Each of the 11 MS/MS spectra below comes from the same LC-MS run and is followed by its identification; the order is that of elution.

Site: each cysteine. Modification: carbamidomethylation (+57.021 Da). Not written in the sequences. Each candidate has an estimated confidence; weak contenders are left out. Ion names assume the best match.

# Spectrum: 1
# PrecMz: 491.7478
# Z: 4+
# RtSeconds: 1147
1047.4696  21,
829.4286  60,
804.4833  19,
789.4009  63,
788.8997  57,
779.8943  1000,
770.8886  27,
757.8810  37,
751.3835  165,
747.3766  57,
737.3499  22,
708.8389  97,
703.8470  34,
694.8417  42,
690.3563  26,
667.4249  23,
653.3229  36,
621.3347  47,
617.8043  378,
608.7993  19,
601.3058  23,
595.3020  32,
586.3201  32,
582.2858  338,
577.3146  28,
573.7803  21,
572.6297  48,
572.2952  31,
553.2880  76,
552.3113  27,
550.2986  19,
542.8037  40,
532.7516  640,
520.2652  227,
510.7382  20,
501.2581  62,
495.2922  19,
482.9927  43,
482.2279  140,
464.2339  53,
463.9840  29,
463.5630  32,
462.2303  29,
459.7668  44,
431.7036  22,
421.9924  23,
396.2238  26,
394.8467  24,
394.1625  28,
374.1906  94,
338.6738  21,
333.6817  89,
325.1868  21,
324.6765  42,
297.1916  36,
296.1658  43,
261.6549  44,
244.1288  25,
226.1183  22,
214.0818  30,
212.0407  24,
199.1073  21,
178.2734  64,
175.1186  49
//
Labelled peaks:
- 779.8943: y15-H2O 2+
- 532.7516: y9 2+
- 617.8043: y11 2+
- 582.2858: y10 2+
- 751.3835: y14-H2O 2+
- 482.2279: y8 2+
- 374.1906: y6 2+
- 789.4009: y15 2+ M+1
- 829.4286: y16-H2O 2+
- 788.8997: y15 2+
- 747.3766: y6
- 175.1186: y1
- 694.8417: y13-H2O 2+
- 653.3229: y12 2+
- 703.8470: y13 2+
- 214.0818: b3-H2O
- 462.2303: y4
- 244.1288: SGV internal
- 226.1183: SGV-H2O internal
- 431.7036: y7 2+
- 1047.4696: y9-NH3
- 608.7993: y11-H2O 2+
Likeliest peptide: GSSGVGLTAAVTTDRETGER, probability 99%
Modified residues: none
Molecular formula: C78H134N26O33
Backbone bonds with an ion: 11 of 19
Organism: Saccharomyces cerevisiae
Order not shown by the fragments: G1-V5, G6-L7, R15-E16, T17-E19

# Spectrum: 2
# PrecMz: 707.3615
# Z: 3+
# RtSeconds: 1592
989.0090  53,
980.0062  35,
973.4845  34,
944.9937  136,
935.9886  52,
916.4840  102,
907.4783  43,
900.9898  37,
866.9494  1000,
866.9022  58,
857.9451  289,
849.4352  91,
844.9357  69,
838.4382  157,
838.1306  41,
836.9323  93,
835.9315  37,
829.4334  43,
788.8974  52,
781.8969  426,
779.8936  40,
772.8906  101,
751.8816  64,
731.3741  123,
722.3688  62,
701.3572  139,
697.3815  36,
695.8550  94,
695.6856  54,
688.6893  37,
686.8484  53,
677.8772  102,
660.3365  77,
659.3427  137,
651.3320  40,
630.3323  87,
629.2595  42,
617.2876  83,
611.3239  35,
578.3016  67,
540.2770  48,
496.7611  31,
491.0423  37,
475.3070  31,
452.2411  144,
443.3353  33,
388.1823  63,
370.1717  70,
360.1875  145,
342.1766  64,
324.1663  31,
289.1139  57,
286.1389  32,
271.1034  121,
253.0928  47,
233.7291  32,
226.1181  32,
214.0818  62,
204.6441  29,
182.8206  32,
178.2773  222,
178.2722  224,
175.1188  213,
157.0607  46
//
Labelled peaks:
- 866.9494: y16 2+
- 781.8969: y14 2+
- 857.9451: y16-H2O 2+
- 175.1188: y1
- 838.4382: y15 2+
- 360.1875: a5
- 452.2411: y7 2+
- 701.3572: precursor-H2O 3+
- 659.3427: y19 3+
- 944.9937: y18 2+
- 731.3741: y13 2+
- 271.1034: b4-H2O
- 916.4840: y17 2+
- 772.8906: y14-H2O 2+
- 695.8550: y12 2+
- 630.3323: y18 3+
- 660.3365: y11 2+
- 370.1717: b5-H2O
- 751.8816: b16 2+
- 388.1823: b5
- 722.3688: y13-H2O 2+
- 214.0818: b3-H2O
- 289.1139: b4
- 686.8484: y12-H2O 2+
- 935.9886: y18-H2O 2+
- 540.2770: b7-H2O
- 907.4783: y17-H2O 2+
- 829.4334: y15-H2O 2+
- 651.3320: y11-H2O 2+
- 980.0062: y19-NH3 2+
- 973.4845: b20 2+
Likeliest peptide: GSSGVGLTAAVTTDRETGERR, probability 99%
Modified residues: none
Molecular formula: C84H146N30O34
Backbone bonds with an ion: 12 of 20
Organism: Saccharomyces cerevisiae
Order not shown by the fragments: G1-S2, V11-D14, R15-E16, T17-R20

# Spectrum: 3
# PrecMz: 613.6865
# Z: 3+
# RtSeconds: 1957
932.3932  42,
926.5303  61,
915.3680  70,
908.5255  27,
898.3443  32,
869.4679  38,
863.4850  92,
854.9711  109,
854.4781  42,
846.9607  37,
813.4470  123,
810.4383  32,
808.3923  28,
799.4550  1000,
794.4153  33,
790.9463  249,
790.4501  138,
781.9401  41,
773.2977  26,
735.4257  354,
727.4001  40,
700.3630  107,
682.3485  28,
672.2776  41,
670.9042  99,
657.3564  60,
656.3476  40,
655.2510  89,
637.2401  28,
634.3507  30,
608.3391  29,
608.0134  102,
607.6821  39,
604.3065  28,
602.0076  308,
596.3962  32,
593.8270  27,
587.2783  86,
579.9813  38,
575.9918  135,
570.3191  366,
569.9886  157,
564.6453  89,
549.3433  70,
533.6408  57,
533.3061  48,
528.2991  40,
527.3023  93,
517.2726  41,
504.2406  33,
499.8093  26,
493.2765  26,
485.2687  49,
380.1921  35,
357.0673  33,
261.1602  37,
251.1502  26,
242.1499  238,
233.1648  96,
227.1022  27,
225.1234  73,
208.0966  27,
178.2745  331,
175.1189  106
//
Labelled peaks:
- 799.4550: y14 2+
- 735.4257: y13 2+
- 790.9463: y14-NH3 2+
- 242.1499: b2
- 790.4501: y14-H2O 2+
- 575.9918: y15 3+
- 854.9711: y15-NH3 2+
- 175.1189: y1
- 608.0134: precursor-NH3 3+
- 670.9042: y12 2+
- 527.3023: b9 2+
- 863.4850: y15 2+
- 225.1234: b2-NH3
- 549.3433: y10 2+
- 533.6408: y14 3+ M+1
- 533.3061: y14 3+
- 854.4781: y15-H2O 2+
- 656.3476: y6-NH3
- 607.6821: precursor-H2O 3+
- 499.8093: y9 2+
Likeliest peptide: LQQEDKVIVLGEGVRR, probability 99%
Modified residues: none
Molecular formula: C79H139N25O25
Backbone bonds with an ion: 8 of 15
Organism: Saccharomyces cerevisiae
Order not shown by the fragments: D5-K6, I8-V9, L10-R15

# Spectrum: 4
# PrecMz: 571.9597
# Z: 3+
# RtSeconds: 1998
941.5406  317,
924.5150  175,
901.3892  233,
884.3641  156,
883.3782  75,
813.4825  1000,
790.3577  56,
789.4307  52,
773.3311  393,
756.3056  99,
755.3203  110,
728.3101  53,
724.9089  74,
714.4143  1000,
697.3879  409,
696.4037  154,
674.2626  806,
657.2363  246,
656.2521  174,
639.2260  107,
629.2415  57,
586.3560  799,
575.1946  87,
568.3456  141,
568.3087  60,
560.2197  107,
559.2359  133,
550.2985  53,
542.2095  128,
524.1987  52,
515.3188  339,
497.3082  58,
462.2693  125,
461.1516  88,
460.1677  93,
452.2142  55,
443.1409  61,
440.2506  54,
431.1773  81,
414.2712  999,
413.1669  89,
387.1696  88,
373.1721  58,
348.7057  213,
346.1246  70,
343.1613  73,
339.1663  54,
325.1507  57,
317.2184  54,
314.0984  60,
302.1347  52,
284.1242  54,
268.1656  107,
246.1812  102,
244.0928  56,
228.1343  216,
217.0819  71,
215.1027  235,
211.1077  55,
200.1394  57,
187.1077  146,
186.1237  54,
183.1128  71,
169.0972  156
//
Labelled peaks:
- 714.4143: y7
- 813.4825: y8
- 414.2712: y4
- 674.2626: b6
- 586.3560: y6
- 697.3879: y7-NH3
- 773.3311: b7
- 515.3188: y5
- 941.5406: y9
- 657.2363: b6-NH3
- 215.1027: b2
- 901.3892: b8
- 228.1343: VQ internal
- 348.7057: y7-H2O 2+
- 924.5150: y9-NH3
- 656.2521: b6-H2O
- 884.3641: b8-NH3
- 169.0972: PA internal
- 696.4037: y7-H2O
- 187.1077: a2
- 568.3456: y6-H2O
- 542.2095: b5-H2O
- 462.2693: y9-H2O 2+
- 755.3203: b7-H2O
- 268.1656: PAV internal
- 560.2197: b5
- 246.1812: y2
- 756.3056: b7-NH3
- 460.1677: SEEN internal
- 413.1669: b4-H2O
- 461.1516: DSEE internal
- 431.1773: b4
- 883.3782: b8-H2O
- 343.1613: ENV internal
- 217.0819: SE internal
- 346.1246: SEE internal
- 497.3082: y5-H2O
- 200.1394: VQ-CO internal
- 325.1507: ENV-H2O internal
- 244.0928: EN internal
- 284.1242: b3-H2O
- 317.2184: y3
- 302.1347: b3
Likeliest peptide: VDSEENVQVQATPAVK, probability 99%
Modified residues: none
Molecular formula: C72H120N20O28
Backbone bonds with an ion: 13 of 15
Organism: Saccharomyces cerevisiae
Order not shown by the fragments: V1-D2, V15-K16

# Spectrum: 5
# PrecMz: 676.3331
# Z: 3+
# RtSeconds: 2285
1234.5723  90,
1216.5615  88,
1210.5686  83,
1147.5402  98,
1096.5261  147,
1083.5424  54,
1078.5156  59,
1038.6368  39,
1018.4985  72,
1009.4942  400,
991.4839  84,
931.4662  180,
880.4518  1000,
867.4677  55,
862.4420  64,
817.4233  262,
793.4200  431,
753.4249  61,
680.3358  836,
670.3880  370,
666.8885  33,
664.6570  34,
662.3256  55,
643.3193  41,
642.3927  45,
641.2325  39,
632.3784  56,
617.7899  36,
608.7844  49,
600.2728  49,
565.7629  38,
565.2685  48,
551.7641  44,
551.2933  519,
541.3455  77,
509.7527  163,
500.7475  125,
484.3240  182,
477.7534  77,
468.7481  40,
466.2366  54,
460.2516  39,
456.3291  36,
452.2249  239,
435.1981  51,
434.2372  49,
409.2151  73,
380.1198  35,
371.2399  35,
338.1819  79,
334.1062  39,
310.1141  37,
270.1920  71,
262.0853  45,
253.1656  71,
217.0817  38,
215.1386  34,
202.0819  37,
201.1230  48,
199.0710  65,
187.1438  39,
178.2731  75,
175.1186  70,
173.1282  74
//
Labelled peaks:
- 880.4518: y7
- 680.3358: y5
- 551.2933: y4
- 793.4200: y6
- 1009.4942: y8
- 670.3880: b6
- 817.4233: b7
- 452.2249: y3
- 484.3240: b4
- 931.4662: b8
- 509.7527: b9 2+
- 1096.5261: y9
- 500.7475: b9-H2O 2+
- 1147.5402: b10
- 1234.5723: b11
- 1216.5615: b11-H2O
- 991.4839: y8-H2O
- 1210.5686: y10
- 338.1819: y2
- 541.3455: b5
- 173.1282: SL-CO internal
- 409.2151: b7 2+
- 1018.4985: b9
- 253.1656: b2-NH3
- 270.1920: b2
- 175.1186: y1
- 199.0710: SE-H2O internal
- 862.4420: y7-H2O
- 753.4249: b7-CH4SO
- 1078.5156: y9-H2O
- 662.3256: y5-H2O
- 867.4677: b8-CH4SO
- 1083.5424: b10-CH4SO
- 466.2366: b8 2+
- 435.1981: y3-NH3
- 608.7844: b11-H2O 2+
- 565.2685: b10-H2O 2+
- 201.1230: SL internal
- 642.3927: a6
- 262.0853: M[+15.9949]N internal
- 334.1062: GEM[+15.9949] internal
- 187.1438: TL-CO internal
- 217.0817: SE internal
- 565.7629: b10-NH3 2+
- 202.0819: NS internal
- 617.7899: b11 2+
- 456.3291: a4
- 371.2399: b3
- 215.1386: TL internal
Likeliest peptide: IRTLGEM[+15.9949]NSESLEVNYR, probability 99%
Modified residues: oxidation on M7
Molecular formula: C84H139N25O31S
Backbone bonds with an ion: 15 of 16
Organism: Saccharomyces cerevisiae
Order not shown by the fragments: I1-R2

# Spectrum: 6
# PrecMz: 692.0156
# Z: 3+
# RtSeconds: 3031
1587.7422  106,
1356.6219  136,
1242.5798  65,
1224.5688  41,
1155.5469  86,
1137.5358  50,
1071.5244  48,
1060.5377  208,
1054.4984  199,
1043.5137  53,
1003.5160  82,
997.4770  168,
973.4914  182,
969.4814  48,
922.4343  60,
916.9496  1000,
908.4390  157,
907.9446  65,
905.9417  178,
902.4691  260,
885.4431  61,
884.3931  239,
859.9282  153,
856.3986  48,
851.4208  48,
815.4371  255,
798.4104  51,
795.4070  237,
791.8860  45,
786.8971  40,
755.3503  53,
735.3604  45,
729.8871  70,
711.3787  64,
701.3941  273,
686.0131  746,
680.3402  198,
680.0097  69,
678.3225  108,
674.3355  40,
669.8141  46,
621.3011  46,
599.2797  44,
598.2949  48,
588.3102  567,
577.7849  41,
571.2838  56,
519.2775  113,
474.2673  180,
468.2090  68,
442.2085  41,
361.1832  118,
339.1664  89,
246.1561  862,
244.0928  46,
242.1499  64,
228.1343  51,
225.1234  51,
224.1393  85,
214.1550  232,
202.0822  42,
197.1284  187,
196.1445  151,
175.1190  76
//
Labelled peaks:
- 916.9496: y16 2+
- 246.1561: y2
- 686.0131: precursor-H2O 3+
- 588.3102: y5
- 701.3941: y6
- 902.4691: y8
- 815.4371: y7
- 884.3931: b7-NH3
- 795.4070: y14 2+
- 214.1550: a2
- 1060.5377: y10
- 1054.4984: b9-NH3
- 973.4914: y17 2+
- 474.2673: y4
- 905.9417: b16-H2O 2+
- 997.4770: b8-NH3
- 908.4390: y16-NH3 2+
- 859.9282: y15 2+
- 1356.6219: b12-NH3
- 361.1832: y3
- 678.3225: b12-H2O 2+
- 339.1664: b3-NH3
- 1155.5469: b10-NH3
- 224.1393: b2-H2O
- 1003.5160: y9
- 175.1190: y1
- 729.8871: y13 2+
- 468.2090: b4-NH3
- 907.9446: y16-H2O 2+
- 1242.5798: b11-NH3
- 242.1499: b2
- 885.4431: y8-NH3
- 571.2838: y5-NH3
- 755.3503: b6-NH3
- 1043.5137: y10-NH3
- 228.1343: LN internal
- 798.4104: y7-NH3
- 225.1234: b2-NH3
- 1071.5244: b9
- 851.4208: y15-NH3 2+
- 621.3011: b11-H2O 2+
- 244.0928: NE internal
- 791.8860: b14-H2O 2+
- 735.3604: b13-NH3 2+
- 202.0822: SN internal
- 577.7849: b10-H2O 2+
- 442.2085: b7-H2O 2+
- 786.8971: y14-NH3 2+
Likeliest peptide: QLNEMRELGTSNLNLDAR, probability 99%
Modified residues: none
Molecular formula: C84H144N28O31S
Backbone bonds with an ion: 15 of 17
Organism: Saccharomyces cerevisiae
Order not shown by the fragments: R6-L8

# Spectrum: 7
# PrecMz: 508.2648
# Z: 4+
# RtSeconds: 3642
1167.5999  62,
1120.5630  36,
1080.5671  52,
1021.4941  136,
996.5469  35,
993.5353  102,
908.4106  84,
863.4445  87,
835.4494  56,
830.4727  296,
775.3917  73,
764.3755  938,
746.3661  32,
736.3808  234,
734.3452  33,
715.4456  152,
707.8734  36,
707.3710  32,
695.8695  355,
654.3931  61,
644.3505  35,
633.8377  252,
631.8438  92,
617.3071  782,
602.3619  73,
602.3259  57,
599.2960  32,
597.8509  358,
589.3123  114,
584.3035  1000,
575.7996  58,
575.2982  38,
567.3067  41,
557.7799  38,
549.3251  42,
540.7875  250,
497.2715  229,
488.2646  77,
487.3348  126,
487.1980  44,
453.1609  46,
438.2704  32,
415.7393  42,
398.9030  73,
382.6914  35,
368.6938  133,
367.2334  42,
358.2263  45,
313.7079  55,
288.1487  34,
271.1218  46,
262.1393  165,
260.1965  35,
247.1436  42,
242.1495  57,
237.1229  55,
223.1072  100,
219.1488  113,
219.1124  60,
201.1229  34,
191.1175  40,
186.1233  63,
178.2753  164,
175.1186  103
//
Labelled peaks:
- 584.3035: y10 2+
- 764.3755: b6
- 617.3071: b5
- 830.4727: y7
- 633.8377: y11 2+
- 540.7875: y9 2+
- 736.3808: a6
- 497.2715: y8 2+
- 715.4456: y6
- 487.3348: y4
- 589.3123: a5
- 219.1488: FV-CO internal
- 993.5353: y8
- 863.4445: b7
- 488.2646: b4
- 602.3619: y5
- 1167.5999: y10
- 835.4494: a7
- 1080.5671: y9
- 453.1609: SSYD internal
- 271.1218: b2-NH3
- 358.2263: y6 2+
- 415.7393: y7 2+
- 247.1436: FV internal
- 575.2982: y10-H2O 2+
- 707.8734: y12 2+ M+1
- 260.1965: y2
- 382.6914: b6 2+
- 201.1229: b3 2+
- 288.1487: b2
- 599.2960: b5-H2O
- 707.3710: y12 2+
- 746.3661: b6-H2O
Likeliest peptide: MRLSEFVSSYDLDRAIK, probability 99%
Modified residues: none
Molecular formula: C89H144N24O28S
Backbone bonds with an ion: 13 of 16
Organism: Saccharomyces cerevisiae
Order not shown by the fragments: M1-R2, R14-A15, I16-K17

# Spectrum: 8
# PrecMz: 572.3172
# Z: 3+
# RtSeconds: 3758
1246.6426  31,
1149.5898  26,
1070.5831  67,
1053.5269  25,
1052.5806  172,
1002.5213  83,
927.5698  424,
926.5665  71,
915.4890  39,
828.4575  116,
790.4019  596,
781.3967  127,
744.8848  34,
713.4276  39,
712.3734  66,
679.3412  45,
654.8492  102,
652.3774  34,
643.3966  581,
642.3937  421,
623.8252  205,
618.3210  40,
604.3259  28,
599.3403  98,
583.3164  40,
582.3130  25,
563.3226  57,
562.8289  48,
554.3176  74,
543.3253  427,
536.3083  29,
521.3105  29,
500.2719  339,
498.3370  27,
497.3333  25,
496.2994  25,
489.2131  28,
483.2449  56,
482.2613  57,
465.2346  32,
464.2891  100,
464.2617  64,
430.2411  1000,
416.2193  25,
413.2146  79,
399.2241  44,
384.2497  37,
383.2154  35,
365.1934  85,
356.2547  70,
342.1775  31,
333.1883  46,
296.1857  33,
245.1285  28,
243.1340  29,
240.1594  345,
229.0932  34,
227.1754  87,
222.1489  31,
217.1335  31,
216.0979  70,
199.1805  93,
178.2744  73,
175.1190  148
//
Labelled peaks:
- 623.8252: y11 2+
- 175.1190: y1
- 828.4575: y7
- 199.1805: a2
- 227.1754: b2
- 1002.5213: y9
- 679.3412: y12-H2O 2+
- 618.3210: y5
- 915.4890: y8
- 713.4276: b6
- 744.8848: y13 2+
- 1246.6426: y11
- 1149.5898: y10
Likeliest peptide: LLLEPFSSPIADEKR, probability 90%
Modified residues: none
Molecular formula: C78H127N19O24
Backbone bonds with an ion: 8 of 14
Organism: Saccharomyces cerevisiae
Order not shown by the fragments: L3-E4, P9-I10, A11-K14

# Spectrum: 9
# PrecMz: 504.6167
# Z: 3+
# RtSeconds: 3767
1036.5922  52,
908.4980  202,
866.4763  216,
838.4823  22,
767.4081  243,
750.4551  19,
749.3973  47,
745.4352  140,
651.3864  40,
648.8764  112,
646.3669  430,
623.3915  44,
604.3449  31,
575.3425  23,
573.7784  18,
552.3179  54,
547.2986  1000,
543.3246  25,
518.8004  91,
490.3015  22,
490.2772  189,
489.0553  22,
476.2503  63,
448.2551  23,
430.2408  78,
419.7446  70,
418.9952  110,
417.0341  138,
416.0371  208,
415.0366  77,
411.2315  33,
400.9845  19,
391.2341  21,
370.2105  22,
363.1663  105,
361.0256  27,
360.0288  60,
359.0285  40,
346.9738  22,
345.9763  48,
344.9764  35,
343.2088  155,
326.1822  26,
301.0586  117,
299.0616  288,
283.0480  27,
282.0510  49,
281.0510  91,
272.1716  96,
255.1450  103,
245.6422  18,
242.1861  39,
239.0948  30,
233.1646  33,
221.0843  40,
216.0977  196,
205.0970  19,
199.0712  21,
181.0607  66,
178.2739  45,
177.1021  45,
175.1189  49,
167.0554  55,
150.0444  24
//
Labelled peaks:
- 547.2986: y5
- 646.3669: y6
- 767.4081: b6
- 866.4763: b7
- 908.4980: y8
- 216.0977: b2
- 490.2772: y4
- 343.2088: y3
- 745.4352: y7
- 648.8764: y11 2+
- 363.1663: b3
- 255.1450: y2-NH3
- 272.1716: y2
- 518.8004: y9 2+
- 476.2503: b4
- 552.3179: FLKY internal
- 1036.5922: y9
- 175.1189: y1
- 749.3973: b6-H2O
- 177.1021: GF-CO internal
- 242.1861: LK internal
- 604.3449: b5
- 326.1822: y3-NH3
- 575.3425: y10 2+
- 448.2551: a4
- 490.3015: KYVV internal
- 838.4823: a7
- 391.2341: KYV internal
- 199.0712: b2-NH3
- 205.0970: GF internal
- 245.6422: y4 2+
Likeliest peptide: SQFLKYVVGFAPR, probability 99%
Modified residues: none
Molecular formula: C73H110N18O17
Backbone bonds with an ion: 11 of 12
Organism: Saccharomyces cerevisiae
Order not shown by the fragments: S1-Q2

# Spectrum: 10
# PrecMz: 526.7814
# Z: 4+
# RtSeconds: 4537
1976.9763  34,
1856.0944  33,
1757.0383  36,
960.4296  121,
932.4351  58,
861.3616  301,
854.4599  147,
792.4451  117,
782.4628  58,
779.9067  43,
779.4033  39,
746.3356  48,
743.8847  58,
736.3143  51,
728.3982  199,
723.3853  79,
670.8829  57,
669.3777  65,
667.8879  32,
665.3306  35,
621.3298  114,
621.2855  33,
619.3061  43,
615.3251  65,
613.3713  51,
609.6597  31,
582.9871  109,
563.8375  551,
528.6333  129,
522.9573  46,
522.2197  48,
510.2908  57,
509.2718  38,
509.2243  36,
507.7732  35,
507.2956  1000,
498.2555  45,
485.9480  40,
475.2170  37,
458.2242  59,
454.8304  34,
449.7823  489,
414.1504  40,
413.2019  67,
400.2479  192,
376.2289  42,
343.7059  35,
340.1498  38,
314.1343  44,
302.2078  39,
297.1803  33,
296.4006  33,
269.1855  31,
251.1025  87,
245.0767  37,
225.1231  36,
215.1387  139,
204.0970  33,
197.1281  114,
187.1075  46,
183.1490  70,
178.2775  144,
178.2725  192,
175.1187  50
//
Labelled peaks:
- 507.2956: y8 2+
- 563.8375: y9 2+
- 449.7823: y7 2+
- 861.3616: b7-H2O
- 728.3982: y12 2+
- 400.2479: y6 2+
- 215.1387: a2
- 528.6333: y13 3+
- 960.4296: b8-H2O
- 792.4451: y13 2+
- 621.3298: y15 3+
- 582.9871: y14 3+
- 669.3777: y5-NH3
- 458.2242: KDDV internal
- 782.4628: y6-NH3
- 670.8829: y11 2+
- 613.3713: y10 2+
- 175.1187: y1
- 522.2197: DYKD internal
- 746.3356: b6-H2O
- 376.2289: y9 3+
- 340.1498: b3-H2O
- 225.1231: b2-H2O
- 343.7059: y5 2+
Likeliest peptide: EIDYKDDVLDVILNQRR, probability 99%
Modified residues: none
Molecular formula: C91H150N26O31
Backbone bonds with an ion: 12 of 16
Organism: Saccharomyces cerevisiae
Order not shown by the fragments: E1-I2, L13-R16

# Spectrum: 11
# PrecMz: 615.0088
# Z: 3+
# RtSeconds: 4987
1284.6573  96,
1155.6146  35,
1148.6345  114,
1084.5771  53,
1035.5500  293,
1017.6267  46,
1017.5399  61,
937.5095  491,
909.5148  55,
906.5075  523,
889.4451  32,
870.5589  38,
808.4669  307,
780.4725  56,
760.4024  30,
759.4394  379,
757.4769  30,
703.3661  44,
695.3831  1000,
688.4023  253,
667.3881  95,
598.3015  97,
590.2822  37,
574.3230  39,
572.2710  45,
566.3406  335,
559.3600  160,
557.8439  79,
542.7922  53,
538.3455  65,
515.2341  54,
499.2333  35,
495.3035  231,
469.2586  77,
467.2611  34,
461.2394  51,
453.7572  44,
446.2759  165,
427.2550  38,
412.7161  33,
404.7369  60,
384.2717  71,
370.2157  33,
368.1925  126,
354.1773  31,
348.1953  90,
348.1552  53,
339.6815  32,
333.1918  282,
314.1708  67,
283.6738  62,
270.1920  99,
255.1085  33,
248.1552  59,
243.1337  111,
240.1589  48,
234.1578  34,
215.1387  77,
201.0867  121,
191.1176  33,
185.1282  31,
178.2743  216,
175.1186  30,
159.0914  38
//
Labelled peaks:
- 695.3831: b6
- 906.5075: y7
- 937.5095: b8
- 759.4394: y6
- 566.3406: b5
- 808.4669: b7
- 1035.5500: y8
- 333.1918: y2
- 688.4023: y5
- 495.3035: b4
- 446.2759: y3
- 559.3600: y4
- 201.0867: AE internal
- 1148.6345: y9
- 243.1337: EL internal
- 270.1920: b2
- 1284.6573: b11
- 667.3881: a6
- 348.1953: b6 2+
- 215.1387: EL-CO internal
- 469.2586: b8 2+
- 314.1708: AEL internal
- 538.3455: a5
- 283.6738: b5 2+
- 1017.5399: y8-H2O
- 404.7369: b7 2+
- 248.1552: b4 2+
- 780.4725: a7
- 909.5148: a8
- 348.1552: EFA internal
- 542.7922: b9 2+
- 1084.5771: b9
- 461.2394: LEFA internal
- 453.7572: y7 2+
- 159.0914: immonium W
- 427.2550: AEIL internal
- 1155.6146: b10
- 339.6815: b6-NH3 2+
- 175.1186: b3-H2O 2+
Likeliest peptide: RLPQAELEFAEILWK, probability 99%
Modified residues: none
Molecular formula: C87H135N21O23
Backbone bonds with an ion: 11 of 14
Organism: Saccharomyces cerevisiae
Order not shown by the fragments: R1-L2, P3-Q4, W14-K15

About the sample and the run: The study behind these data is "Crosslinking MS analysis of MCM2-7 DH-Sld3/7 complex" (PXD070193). Species: Saccharomyces cerevisiae. Crosslinking mass spectrometry was used to check the 3D organisation of the phosphorylated MCM2-7 double hexamer bound to Sld3-Sld7, especially the flexible Sld3/7 regions, in support of cryo-EM models. A single BS3-crosslinked preparation was digested and fractionated by size exclusion chromatography, and each fraction was analysed by LC-MS/MS, with some fractions injected twice. The digestion used trypsin. Measurements were performed with Orbitrap Fusion Lumos as the instrument.